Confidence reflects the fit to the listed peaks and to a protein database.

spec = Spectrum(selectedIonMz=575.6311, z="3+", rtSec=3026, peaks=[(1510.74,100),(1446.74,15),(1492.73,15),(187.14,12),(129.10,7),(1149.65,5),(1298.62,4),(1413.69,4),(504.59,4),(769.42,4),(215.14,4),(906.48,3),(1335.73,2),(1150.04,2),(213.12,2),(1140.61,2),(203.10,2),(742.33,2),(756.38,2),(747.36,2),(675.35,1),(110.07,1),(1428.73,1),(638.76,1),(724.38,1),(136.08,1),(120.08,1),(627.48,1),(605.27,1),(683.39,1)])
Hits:
1) TLPM[Oxidation]FNVHTGERLPP, very likely, 90%
Modified residues: oxidation on M4 | Calculated mass: 1723.8716 Da | Share of listed intensity explained: 81% | Backbone bonds with an ion: 5 of 14 | Species: Bos taurus | Observed mass: 1723.871 Da | Order not fixed by the main ion series: T1-L2, M4-V7, T9-L13
Fragment annotation:
| m/z | ion |
|---|---|
| 1510.74 | y13+ |
| 1446.74 | y13-CH4SO+ |
| 1492.73 | y13-H2O+ |
| 187.14 | a2+ |
| 1413.69 | y12+ |
| 769.42 | y7+ |
| 215.14 | b2+ |
| 906.48 | y8+ |
| 213.12 | y2+ |
| 742.33 | internal-PM[Oxidation]FNVH |
| 747.36 | y13-NH3++ |
| 110.07 | immonium H |
| 120.08 | immonium F |
| 605.27 | internal-PM[Oxidation]FNV |

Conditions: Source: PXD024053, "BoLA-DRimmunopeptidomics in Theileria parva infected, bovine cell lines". The biological source of the sample is Bos taurus. Enzyme: none (no digestion step).